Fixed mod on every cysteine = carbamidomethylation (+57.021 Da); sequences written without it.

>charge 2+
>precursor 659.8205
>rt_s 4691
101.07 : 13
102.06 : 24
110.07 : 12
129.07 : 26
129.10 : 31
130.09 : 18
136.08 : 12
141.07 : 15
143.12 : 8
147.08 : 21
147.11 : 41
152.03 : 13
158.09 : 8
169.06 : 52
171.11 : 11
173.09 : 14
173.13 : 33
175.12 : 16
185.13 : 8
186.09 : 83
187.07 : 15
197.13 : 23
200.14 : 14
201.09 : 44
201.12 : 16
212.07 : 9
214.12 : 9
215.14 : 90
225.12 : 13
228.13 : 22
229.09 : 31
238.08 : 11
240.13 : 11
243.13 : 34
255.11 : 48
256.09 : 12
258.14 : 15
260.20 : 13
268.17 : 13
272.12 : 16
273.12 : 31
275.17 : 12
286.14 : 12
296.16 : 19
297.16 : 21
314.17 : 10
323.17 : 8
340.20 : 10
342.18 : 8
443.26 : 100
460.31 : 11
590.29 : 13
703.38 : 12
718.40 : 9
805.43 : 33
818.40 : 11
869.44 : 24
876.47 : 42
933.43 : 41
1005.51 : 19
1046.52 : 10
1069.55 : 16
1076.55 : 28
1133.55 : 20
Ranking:
1. GQSIDDLM(ox)PAQK - 99%
Modifications: oxidation on M8
Formula: C54H91N15O21S
Share of listed intensity explained: 44%
Bonds covered: 9 of 11
Order not shown by the fragments: G1-Q2, P9-A10
Assigned peaks: Q immonium at 101.07 | y(1)-H2O at 129.10 | y(1)-NH3 at 130.09 | y(1) at 147.11 | a(2) at 158.09 | b(2)-NH3 at 169.06 | b(2) at 186.09 | b(3)-H2O at 255.11 | b(3)-NH3 at 256.09 | y(2)-NH3 at 258.14 | b(3) at 273.12 | y(2) at 275.17 | int. PAQ at 297.16 | y(4) at 443.26 | y(5) at 590.29 | y(6) at 703.38 | y(7) at 818.40 | y(8)-CH4SO at 869.44 | y(8) at 933.43 | y(9) at 1046.52 | y(10)-CH4SO at 1069.55 | y(10) at 1133.55

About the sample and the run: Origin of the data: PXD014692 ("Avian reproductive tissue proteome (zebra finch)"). The sample is from Taeniopygia guttata. Proteins were subjected to digestion with trypsin. Acquired on Q Exactive with HCD.